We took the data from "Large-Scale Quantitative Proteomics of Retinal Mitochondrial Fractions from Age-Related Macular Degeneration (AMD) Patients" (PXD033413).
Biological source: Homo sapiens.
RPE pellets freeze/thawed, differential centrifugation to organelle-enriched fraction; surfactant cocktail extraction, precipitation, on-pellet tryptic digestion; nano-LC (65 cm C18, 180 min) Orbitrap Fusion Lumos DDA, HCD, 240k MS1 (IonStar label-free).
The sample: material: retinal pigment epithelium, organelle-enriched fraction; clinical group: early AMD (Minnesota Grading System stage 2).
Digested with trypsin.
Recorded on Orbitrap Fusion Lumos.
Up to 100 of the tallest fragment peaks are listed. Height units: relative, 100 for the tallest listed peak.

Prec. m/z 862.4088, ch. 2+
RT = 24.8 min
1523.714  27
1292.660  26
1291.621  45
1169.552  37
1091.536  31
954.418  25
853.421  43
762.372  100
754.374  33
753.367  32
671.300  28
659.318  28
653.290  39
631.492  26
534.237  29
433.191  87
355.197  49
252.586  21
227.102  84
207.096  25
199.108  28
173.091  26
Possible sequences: {"AEPEKNGEVVHTPETS": 0.90}
Modified residues: none
Formula: C72H114N20O29
Monoisotopic mass: 1722.8061 Da
Explained intensity: 78%
Backbone bonds with an ion: 6 of 15
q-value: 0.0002
From protein: Monocarboxylate transporter 4 (SLC16A3, O15427)
Position in protein: 449-464
Species: Homo sapiens
Termini: one end was not made by the enzyme
Order not shown by the fragments: A1-E2, P3-K5, N6-V10, P13-E14, T15-S16
Peak labels: 762.372 y14++ | 433.191 y4 | 227.102 EP internal | 355.197 PEK internal | 1291.621 b12 | 853.421 parent-H2O++ | 653.290 y6-H2O | 1169.552 y11 | 753.367 y14-H2O++ | 534.237 y5 | 671.300 y6 | 199.108 TP internal | 1523.714 y14 | 173.091 a2 | 207.096 y2